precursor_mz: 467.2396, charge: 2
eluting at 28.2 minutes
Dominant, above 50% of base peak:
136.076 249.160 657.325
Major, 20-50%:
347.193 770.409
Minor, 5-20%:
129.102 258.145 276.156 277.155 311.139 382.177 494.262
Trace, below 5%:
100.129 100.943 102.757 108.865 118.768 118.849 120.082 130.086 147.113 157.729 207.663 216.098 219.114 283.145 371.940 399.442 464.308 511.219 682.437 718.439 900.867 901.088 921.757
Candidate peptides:
  YLYFAQ[Deamidated]K (confidence 0.99)
PTMs: deamidation on Q6; Molecular formula: C47H64N8O12; Theoretical neutral mass: 932.4644 Da; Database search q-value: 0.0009; Organism: Ferrimicrobium acidiphilum; Order not fixed by the main ion series: none
Peak labels:
immonium F: 120.082
y1-H2O+: 129.102
y1-NH3+: 130.086
immonium Y: 136.076
y1+: 147.113
int(FA): 219.114
a2+: 249.160
y2-H2O+: 258.145
y2+: 276.156
b2+: 277.155
int(YF-CO): 283.145
int(YF): 311.139
y3+: 347.193
int(YFA): 382.177
y4+: 494.262
int(YFAQ[Deamidated]): 511.219
y5+: 657.325
y6+: 770.409

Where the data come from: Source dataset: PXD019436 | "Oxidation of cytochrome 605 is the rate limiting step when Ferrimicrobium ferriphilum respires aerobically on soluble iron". Material from Ferrimicrobium acidiphilum DSM 19497 was analysed. Conditions of this sample: strain: DSM 19497; material: cells. Enzymatic digestion was performed using trypsin. The mass spectrometer used was Orbitrap Fusion, with HCD as the fragmentation method.